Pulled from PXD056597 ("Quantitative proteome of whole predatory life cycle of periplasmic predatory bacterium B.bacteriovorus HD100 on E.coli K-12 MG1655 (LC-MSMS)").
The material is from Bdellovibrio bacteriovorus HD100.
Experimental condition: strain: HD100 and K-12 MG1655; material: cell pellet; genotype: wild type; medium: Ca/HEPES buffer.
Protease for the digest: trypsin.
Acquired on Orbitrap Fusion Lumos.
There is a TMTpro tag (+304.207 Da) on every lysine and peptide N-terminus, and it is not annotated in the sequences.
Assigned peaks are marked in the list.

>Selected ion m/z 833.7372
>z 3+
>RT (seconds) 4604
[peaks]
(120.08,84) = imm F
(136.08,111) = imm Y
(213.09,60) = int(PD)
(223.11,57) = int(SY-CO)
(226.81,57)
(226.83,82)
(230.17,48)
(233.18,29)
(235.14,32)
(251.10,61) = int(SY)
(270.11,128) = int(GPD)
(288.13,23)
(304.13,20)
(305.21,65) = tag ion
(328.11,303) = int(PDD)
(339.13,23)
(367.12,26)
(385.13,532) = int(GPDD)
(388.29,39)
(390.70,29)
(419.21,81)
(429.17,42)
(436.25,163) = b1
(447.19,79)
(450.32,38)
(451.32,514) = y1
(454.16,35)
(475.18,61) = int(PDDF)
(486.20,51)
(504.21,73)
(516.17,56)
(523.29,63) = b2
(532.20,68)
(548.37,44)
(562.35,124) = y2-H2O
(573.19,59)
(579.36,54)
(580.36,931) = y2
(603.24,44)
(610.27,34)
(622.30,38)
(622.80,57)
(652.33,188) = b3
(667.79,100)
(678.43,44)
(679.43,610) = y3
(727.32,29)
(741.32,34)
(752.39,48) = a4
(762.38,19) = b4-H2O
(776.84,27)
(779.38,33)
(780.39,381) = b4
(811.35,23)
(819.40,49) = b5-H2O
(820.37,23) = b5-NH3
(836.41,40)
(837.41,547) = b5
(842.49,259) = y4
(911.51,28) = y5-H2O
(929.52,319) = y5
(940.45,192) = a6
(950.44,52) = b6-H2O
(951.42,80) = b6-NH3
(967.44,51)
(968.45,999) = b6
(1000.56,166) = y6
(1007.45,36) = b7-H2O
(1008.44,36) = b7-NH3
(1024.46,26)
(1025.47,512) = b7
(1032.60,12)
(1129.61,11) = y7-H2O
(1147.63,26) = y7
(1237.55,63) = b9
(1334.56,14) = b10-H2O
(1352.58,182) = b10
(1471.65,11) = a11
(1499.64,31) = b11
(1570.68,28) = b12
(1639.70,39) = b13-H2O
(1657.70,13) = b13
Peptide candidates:
* MSEQGMGPDDFASYVEK, probability 0.99
PTMs: only the fixed ones
Chemical formula: C96[13C]14H169N21[15N]4O36S2
Calculated mass: 2498.1955 Da
Mass error: -2.3 ppm
Intensity explained: 83%
Backbone bonds with an ion: 15 of 16
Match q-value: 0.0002
Protein match: Trigger factor (tig, Q6MH01)
Organism: Bdellovibrio bacteriovorus
Order not fixed by the main ion series: P8-D9